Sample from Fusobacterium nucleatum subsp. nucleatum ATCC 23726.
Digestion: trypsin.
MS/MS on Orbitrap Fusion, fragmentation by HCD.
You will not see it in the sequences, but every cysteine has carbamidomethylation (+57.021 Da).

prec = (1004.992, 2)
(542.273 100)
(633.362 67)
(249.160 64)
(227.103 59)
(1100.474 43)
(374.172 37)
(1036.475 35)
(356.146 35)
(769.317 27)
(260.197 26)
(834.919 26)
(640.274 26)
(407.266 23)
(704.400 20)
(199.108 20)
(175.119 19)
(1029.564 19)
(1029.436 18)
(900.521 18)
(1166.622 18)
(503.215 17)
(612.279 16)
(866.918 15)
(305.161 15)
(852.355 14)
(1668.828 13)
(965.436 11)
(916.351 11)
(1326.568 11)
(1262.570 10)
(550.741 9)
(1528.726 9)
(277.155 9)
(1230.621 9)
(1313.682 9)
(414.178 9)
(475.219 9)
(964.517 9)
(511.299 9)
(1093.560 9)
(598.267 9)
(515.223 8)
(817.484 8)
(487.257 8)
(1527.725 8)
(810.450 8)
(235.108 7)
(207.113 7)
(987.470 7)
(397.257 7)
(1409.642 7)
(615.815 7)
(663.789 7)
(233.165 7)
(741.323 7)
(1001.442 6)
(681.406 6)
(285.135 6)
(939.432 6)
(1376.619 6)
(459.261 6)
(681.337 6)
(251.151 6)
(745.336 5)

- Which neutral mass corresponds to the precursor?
  The m/z less the proton mass (1.00728), all multiplied by 2, is 2007.969 Da.

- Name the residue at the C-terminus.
  K, lysine.

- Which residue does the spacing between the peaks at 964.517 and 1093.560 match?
  A gap of 129.043 fits glutamate (E), residue mass 129.043.

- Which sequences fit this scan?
  - YIPEEFHEM(ox)LAPEFLK, 0.99

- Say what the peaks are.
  {"y5": 633.362, "a2": 249.160, "int. PEF": 374.172, "int. PEE": 356.146, "int. PEEFHE": 769.317, "y2": 260.197, "y14-CH4SO++": 834.919, "int. PEEFH": 640.274, "y3": 407.266, "y6": 704.400, "y9-CH4SO": 1029.564, "y8-CH4SO": 900.521, "y10-CH4SO": 1166.622, "int. PEEF": 503.215, "y14++": 866.918, "y14-CH4SO": 1668.828, "b2": 277.155, "y10": 1230.621, "int. EFH": 414.178, "y8": 964.517, "y9": 1093.560, "y7": 817.484, "int. PEFL": 487.257, "y10++": 615.815, "b11": 1376.619}

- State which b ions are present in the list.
  b2 and b11.

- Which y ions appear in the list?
  y2, y3, y5, y6, y7, y8, y9, y10 and y14.